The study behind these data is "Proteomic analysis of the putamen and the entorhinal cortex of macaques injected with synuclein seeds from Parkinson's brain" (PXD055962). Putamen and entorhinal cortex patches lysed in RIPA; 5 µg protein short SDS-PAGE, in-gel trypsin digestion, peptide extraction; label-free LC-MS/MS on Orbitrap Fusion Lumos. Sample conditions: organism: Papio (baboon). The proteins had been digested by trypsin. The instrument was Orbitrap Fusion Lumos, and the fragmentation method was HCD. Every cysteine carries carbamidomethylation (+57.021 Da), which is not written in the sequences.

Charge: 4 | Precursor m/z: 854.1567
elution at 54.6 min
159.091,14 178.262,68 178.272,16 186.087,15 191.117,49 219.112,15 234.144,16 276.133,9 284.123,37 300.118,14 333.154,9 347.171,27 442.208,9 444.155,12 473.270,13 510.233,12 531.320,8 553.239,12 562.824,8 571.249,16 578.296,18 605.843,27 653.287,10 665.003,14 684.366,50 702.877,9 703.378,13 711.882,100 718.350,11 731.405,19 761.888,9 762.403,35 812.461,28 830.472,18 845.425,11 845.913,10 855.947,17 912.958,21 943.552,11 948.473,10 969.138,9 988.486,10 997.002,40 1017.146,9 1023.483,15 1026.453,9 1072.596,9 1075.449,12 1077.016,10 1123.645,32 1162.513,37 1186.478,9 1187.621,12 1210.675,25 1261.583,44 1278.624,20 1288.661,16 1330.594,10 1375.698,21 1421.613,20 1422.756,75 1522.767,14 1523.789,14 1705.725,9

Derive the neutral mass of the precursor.
Computed: 3412.598 Da. Method: (m/z − 1.00728) × 4.

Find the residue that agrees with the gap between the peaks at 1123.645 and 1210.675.
The residue mass of serine (S) is 87.032, which matches the gap of 87.030.

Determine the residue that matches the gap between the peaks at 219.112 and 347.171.
The gap comes to 128.059. The residue that fits is glutamine (Q), residue mass 128.059.

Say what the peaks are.
159.091 -> imm(W), 191.117 -> a2, 219.112 -> b2, 234.144 -> y2, 276.133 -> int. FQ, 284.123 -> int. PAD, 300.118 -> int. PDS, 347.171 -> b3, 444.155 -> int. CPAD, 473.270 -> y5, 510.233 -> b4, 571.249 -> int. PADWT, 605.843 -> y12++, 665.003 -> y19+++, 684.366 -> y7, 702.877 -> y14-H2O++, 703.378 -> y14-H2O++ isotope, 711.882 -> y14++, 718.350 -> y20+++, 762.403 -> y15++, 812.461 -> y8, 912.958 -> y17++, 948.473 -> y18++, 988.486 -> y19-NH3++, 997.002 -> y19++, 1077.016 -> y20++, 1123.645 -> y11, 1162.513 -> b10, 1210.675 -> y12, 1261.583 -> b11, 1421.613 -> b12, 1422.756 -> y14, 1523.789 -> y15

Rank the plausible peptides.
AFQYVETHGEVCPADWTPDSPTIKPNPAASK (very strong, 99%)
Another precursor seems to contribute: GQFSTDELVAEVEKR, charge 2, m/z 854.43; its peaks: 186.087 -> b2, 333.154 -> b3, 531.320 -> y4, 731.405 -> y6, 830.472 -> y7, 943.552 -> y8, 1072.596 -> y9, 1187.621 -> y10, 1375.698 -> y12, 1522.767 -> y13